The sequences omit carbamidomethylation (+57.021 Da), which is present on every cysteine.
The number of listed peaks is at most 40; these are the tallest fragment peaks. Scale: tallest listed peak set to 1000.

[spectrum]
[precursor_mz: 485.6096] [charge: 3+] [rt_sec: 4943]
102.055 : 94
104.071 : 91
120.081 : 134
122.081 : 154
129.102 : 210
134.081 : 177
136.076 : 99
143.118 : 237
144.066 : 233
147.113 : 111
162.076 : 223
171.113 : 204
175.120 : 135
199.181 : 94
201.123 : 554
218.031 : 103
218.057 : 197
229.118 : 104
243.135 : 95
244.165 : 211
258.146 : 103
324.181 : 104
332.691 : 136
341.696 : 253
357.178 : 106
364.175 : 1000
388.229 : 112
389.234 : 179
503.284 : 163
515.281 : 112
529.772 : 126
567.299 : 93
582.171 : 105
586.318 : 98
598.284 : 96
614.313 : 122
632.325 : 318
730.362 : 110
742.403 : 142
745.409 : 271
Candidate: VALLSQLYHSPAR
Probability correct: 85%
Could also be: something unlisted (prob. 15%)
Molecular formula: C66H107N19O18
Calculated monoisotopic mass: 1453.8041 Da
Precursor mass error: +1.9 ppm
Explained intensity: 15%
Bonds covered: 6 of 12
Source protein: ELAV-like protein 1 (ELAVL1, Q15717)
Protein positions: 193-205
Species: Homo sapiens
Precursor neutral mass: 1453.807 Da
Residues the ladder does not order: V1-A2, S5-L7, H9-A12
Fragment assignments: y1 at 175.120, y5 at 567.299, y6 at 730.362, y9++ at 529.772, y10++ at 586.318, b2 at 171.113, a2 at 143.118, immonium Y at 136.076

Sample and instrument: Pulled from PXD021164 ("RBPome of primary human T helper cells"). In terms of species, the sample is from Homo sapiens. Sample details: material: CD4+ T helper cells (TH0 culture); treatment: UV crosslinking; extract: oligo-dT RNA interactome capture eluate, RNase treated. Digest: trypsin. Instrument: Q Exactive HF; fragmentation: HCD.